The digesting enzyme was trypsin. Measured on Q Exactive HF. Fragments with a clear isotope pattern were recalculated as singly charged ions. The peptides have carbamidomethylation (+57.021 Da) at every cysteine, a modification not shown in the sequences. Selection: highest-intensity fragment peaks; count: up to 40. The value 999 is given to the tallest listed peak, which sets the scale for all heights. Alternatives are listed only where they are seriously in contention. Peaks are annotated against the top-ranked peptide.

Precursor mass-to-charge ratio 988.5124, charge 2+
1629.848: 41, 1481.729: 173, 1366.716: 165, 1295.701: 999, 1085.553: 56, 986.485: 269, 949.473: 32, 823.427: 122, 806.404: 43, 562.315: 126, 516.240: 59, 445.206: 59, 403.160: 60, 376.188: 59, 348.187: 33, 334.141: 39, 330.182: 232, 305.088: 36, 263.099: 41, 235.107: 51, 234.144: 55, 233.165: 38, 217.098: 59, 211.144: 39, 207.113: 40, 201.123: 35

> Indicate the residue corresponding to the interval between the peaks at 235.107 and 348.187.
Here the gap is 113.080, a match for leucine or isoleucine (L/I) with its residue mass of 113.084.

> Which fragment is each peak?
234.144  y(2) +SK
562.315  y(5) +SQI
823.427  y(7) +NF
986.485  y(8) +Y
1085.553  y(9) +V
1295.701  y(11) +PL
1366.716  y(12) +A
1481.729  y(13) +D
235.107  b(2) +FS
348.187  b(3) +L
806.404  y(7)-NH3
217.098  b(2)-H2O
330.182  b(3)-H2O
207.113  a(2)
201.123  int SL
211.144  int PL
263.099  int FD

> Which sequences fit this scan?
FSLFDAPLVYNFSQISK
ID confidence: very high

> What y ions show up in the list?
y2, y5, y7, y8, y9, y11, y12 and y13.

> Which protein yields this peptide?
Glycosyl hydrolase family 13 catalytic domain-containing protein (VDGE_07715, A0A444S4W4), residues 292 to 308 (other genes whose proteins hold it: 1).